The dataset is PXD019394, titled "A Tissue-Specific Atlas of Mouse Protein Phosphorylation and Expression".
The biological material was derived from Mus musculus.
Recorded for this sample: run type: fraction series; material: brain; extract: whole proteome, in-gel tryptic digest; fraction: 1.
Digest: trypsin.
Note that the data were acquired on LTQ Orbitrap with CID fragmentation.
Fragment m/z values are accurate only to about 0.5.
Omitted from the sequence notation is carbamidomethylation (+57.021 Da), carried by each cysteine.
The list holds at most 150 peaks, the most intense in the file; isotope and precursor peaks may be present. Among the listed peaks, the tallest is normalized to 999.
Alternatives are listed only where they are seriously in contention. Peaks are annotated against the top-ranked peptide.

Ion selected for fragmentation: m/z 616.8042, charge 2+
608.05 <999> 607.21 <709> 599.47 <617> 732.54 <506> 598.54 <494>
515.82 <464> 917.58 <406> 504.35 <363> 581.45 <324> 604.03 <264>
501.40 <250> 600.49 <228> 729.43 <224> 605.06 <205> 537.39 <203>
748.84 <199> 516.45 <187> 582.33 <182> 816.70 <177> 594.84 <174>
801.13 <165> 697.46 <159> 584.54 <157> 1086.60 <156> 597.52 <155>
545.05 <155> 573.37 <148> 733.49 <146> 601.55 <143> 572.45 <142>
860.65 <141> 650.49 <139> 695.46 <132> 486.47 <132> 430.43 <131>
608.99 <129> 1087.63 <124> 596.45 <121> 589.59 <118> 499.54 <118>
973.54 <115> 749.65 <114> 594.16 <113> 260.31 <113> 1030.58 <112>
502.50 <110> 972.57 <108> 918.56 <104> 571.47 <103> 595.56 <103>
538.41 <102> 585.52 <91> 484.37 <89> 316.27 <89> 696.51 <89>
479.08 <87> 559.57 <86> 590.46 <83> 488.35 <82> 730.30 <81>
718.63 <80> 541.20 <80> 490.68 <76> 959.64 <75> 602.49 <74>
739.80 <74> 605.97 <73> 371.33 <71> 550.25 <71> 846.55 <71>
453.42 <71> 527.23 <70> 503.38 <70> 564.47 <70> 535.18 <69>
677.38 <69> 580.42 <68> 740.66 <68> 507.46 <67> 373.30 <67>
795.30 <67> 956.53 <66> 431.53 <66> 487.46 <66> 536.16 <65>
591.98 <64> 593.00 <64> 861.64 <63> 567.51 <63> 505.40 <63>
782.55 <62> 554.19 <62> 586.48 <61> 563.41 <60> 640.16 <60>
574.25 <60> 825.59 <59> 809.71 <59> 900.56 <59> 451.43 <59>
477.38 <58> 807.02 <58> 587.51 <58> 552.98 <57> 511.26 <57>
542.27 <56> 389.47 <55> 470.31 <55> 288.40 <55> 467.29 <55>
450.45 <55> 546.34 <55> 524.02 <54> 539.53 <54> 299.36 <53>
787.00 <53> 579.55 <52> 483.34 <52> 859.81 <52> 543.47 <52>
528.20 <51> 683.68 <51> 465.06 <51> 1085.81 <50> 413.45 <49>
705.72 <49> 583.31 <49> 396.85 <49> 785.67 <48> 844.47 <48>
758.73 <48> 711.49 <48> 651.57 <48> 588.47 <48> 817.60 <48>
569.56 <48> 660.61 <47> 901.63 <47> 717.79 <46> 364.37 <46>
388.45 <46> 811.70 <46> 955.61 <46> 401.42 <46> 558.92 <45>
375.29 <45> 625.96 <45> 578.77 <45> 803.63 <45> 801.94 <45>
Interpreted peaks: 260.31 = y(2) +IK, 504.35 = y(4) +N(+0.98)E, 732.54 = y(6) +LD, 860.65 = y(7) +Q, 917.58 = y(8) +G, 1030.58 = y(9) +L, 515.82 = y(9)++, 573.37 = y(10)++ +D, 316.27 = b(3) +SDL, 373.30 = b(4) +G, 501.40 = b(5) +Q, 729.43 = b(7) +LD, 844.47 = b(8) +N(+0.98), 973.54 = b(9) +E, 1086.60 = b(10) +I, 371.33 = y(3)-H2O, 900.56 = y(8)-NH3, 483.34 = b(5)-H2O, 596.45 = b(6)-H2O, 711.49 = b(7)-H2O, 956.53 = b(9)-NH3, 608.05 = p-H2O++, 502.50 = b(5) isotope, 505.40 = y(4) isotope, 730.30 = b(7) isotope, 733.49 = y(6) isotope, 861.64 = y(7) isotope, 918.56 = y(8) isotope, 1087.63 = b(10) isotope
Best match: SDLGQLDN(+0.98)EIK
Est. probability: 0.95
PTMs: deamidation on N8
Formula: C51H85N13O22
Theoretical neutral mass: 1231.5932 Da
Error: +0.5 ppm
Matched intensity: 31%
Cleavages seen: 9 of 10
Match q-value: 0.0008
Species: Mus musculus